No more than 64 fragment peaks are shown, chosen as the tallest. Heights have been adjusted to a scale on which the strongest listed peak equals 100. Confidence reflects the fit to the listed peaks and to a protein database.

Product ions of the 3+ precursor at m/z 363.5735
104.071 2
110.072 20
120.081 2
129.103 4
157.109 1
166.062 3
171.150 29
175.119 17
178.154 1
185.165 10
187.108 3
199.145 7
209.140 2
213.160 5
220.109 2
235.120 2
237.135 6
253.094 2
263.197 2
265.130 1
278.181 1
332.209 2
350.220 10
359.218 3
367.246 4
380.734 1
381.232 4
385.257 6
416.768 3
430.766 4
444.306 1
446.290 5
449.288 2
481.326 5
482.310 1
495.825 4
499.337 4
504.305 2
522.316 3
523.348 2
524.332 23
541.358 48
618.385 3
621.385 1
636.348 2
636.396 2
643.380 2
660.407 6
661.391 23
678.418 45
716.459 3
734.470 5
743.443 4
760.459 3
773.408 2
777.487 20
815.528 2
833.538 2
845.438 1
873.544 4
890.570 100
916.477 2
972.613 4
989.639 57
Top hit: VVLVHPLRR
Confidence: very strong, 99%
Modified residues: none
Molecular formula: C50H89N17O10
Calculated monoisotopic mass: 1087.6978 Da
Mass error: +0.8 ppm
Share of listed intensity explained: 81%
Bonds covered: 7 of 8
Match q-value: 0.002
Protein: Prolactin-releasing peptide receptor (PRLHR, P49683)
Residues: 161-169
Precursor neutral mass: 1087.699 Da
Peak annotations: 175.12 = y1, 444.31 = y3, 541.36 = y4, 678.42 = y5, 777.49 = y6, 890.57 = y7, 989.64 = y8, 199.15 = b2, 157.11 = y1-H2O, 523.35 = y4-H2O, 524.33 = y4-NH3, 661.39 = y5-NH3, 760.46 = y6-NH3, 380.73 = y6-NH3^2, 873.54 = y7-NH3, 972.61 = y8-NH3, 449.29 = b8-NH3^2, 171.15 = a2, 185.17 = int VL-CO, 209.14 = int VH-CO, 213.16 = int VL, 235.12 = int HP, 237.14 = int VH, 350.22 = int LVH, 367.25 = int PLR, 504.31 = int HPLR, 110.07 = imm. H

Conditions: This sample is of Homo sapiens origin. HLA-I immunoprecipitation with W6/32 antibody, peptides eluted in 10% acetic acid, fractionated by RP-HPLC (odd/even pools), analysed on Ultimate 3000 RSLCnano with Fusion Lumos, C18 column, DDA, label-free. Protease: none.